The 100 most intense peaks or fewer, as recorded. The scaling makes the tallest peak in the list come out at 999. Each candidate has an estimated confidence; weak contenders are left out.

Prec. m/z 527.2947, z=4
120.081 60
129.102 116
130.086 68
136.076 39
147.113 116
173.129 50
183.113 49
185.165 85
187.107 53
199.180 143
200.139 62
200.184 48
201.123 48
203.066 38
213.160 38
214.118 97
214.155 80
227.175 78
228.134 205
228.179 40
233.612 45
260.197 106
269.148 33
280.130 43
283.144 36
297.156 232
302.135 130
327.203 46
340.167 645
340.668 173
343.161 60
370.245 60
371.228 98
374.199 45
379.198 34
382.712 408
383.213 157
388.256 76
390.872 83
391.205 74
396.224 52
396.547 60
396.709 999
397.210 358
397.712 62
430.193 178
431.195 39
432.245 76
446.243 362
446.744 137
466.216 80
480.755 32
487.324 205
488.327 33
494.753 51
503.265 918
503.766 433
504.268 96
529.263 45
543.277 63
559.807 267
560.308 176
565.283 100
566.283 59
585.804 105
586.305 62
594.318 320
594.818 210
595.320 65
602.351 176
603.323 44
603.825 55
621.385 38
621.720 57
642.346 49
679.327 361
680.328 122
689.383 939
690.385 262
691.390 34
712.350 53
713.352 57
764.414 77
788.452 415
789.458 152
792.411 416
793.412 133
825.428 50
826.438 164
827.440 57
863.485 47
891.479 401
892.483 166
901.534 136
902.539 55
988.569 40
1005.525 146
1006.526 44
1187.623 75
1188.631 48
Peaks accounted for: y1-H2O+ at 129.102; y1-NH3+ at 130.086; y1+ at 147.113; internal LS-CO at 173.129; internal LS-H2O at 183.113; internal IV-CO at 185.165; internal VS at 187.107; internal NI-CO at 200.139; internal LS at 201.123; internal SD at 203.066; internal IV at 213.160; internal VN at 214.118; internal NI at 228.134; b3++ at 233.612; y2+ at 260.197; b4++ at 283.144; internal VSD at 302.135; internal VNI at 327.203; b5++ at 340.167; b5++ M+1 at 340.668; internal DVQ at 343.161; y3-H2O+ at 370.245; y3-NH3+ at 371.228; y3+ at 388.256; b6++ at 396.709; b6++ M+1 at 397.210; b6++ M+2 at 397.712; internal SDVQ at 430.193; internal SDVQ M+1 at 431.195; b7++ at 446.243; b7++ M+1 at 446.744; b3+ at 466.216; y4+ at 487.324; y4+ M+1 at 488.327; b8-NH3++ at 494.753; b8++ at 503.265; b8++ M+1 at 503.766; b8++ M+2 at 504.268; b9++ at 559.807; b9++ M+1 at 560.308; b4+ at 565.283; b4+ M+1 at 566.283; b10-H2O++ at 594.318; b10-H2O++ M+1 at 594.818; b10-H2O++ M+2 at 595.320; y5+ at 602.351; b10++ at 603.323; b10++ M+1 at 603.825; b5+ at 679.327; b5+ M+1 at 680.328; y6+ at 689.383; y6+ M+1 at 690.385; y6+ M+2 at 691.390; a6+ at 764.414; y7+ at 788.452; y7+ M+1 at 789.458; b6+ at 792.411; b6+ M+1 at 793.412; a7+ at 863.485; b7+ at 891.479; b7+ M+1 at 892.483; y8+ at 901.534; y8+ M+1 at 902.539; y9+ at 988.569; b8+ at 1005.525; b8+ M+1 at 1006.526; b10-H2O+ at 1187.623; b10-H2O+ M+1 at 1188.631
Candidate sequences:
- RH(cam)DVNIVNLSLVSDVQIK | unlikely
- (cam)-RHDVNIVNLSLVSDVQIK | unlikely
- RHD(cam)VNIVNLSLVSDVQIK | unlikely
Same sequence; the site is what is uncertain.

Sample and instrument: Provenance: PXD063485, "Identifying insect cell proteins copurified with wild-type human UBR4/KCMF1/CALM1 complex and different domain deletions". Origin (species): Trichoplusia ni. Recorded for this sample: strain: High Five cells; material: purified recombinant human UBR4/KCMF1/CALM1 complex with copurified insect proteins; extract: HisTrap affinity and size-exclusion purification. Protease used: trypsin. For these measurements the instrument was Orbitrap Exploris 480 and fragmentation was done by HCD.